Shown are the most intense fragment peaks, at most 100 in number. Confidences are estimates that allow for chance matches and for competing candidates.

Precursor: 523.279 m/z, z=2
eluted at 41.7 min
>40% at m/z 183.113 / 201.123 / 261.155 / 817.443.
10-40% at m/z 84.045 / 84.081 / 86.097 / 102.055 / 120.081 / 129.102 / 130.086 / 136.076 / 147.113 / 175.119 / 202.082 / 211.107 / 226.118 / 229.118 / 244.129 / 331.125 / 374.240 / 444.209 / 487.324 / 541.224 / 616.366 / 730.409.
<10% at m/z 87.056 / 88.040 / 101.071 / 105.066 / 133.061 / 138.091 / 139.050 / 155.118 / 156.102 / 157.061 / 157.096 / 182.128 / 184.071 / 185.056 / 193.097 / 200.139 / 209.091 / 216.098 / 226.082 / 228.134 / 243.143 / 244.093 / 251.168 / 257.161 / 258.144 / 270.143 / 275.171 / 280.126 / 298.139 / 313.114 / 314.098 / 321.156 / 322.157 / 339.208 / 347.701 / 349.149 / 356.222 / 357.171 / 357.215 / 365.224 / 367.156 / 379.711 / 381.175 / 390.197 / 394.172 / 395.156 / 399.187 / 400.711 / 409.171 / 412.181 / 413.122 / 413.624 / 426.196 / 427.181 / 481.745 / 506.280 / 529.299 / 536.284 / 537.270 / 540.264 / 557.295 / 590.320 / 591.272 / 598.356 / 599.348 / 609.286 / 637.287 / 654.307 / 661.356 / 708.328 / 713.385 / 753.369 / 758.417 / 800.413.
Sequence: EVSNELLNK, probability 99%
Molecular formula: C44H76N12O17
Theoretical neutral mass: 1044.5451 Da
Cleavages seen: 7 of 8
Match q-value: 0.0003
Source protein: Putative nitroreductase family protein (PBR_1659, D8DVQ1)
Taxon: Segatella baroniae
Residues the ladder does not order: E1-V2
Assigned peaks: 147.113 is y1, 261.155 is y2, 374.240 is y3, 487.324 is y4, 616.366 is y5, 730.409 is y6, 817.443 is y7, 229.118 is b2, 129.102 is y1-H2O, 130.086 is y1-NH3, 243.143 is y2-H2O, 244.129 is y2-NH3, 357.215 is y3-NH3, 598.356 is y5-H2O, 713.385 is y6-NH3, 800.413 is y7-NH3, 400.711 is y7-NH3²⁺, 211.107 is b2-H2O, 298.139 is b3-H2O, 412.181 is b4-H2O, 541.224 is b5-H2O, 654.307 is b6-H2O, 102.055 is a1, 201.123 is a2, 184.071 is int(SN-H2O), 200.139 is int(LN-CO), 202.082 is int(SN), 216.098 is int(NE-CO), 226.082 is int(NE-H2O), 228.134 is int(LN), 244.093 is int(NE), 313.114 is int(SNE-H2O), 331.125 is int(SNE), 444.209 is int(SNEL), 84.045 is immonium E-H2O, 84.081 is immonium K-NH3, 86.097 is immonium L/I, 87.056 is immonium N

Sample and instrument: Organism(s): Segatella baroniae B14. Recorded for this sample: strain: B14; material: cells; medium: M2-B. The sample was digested using trypsin. Instrument used: Q Exactive HF. Fragmentation used: HCD.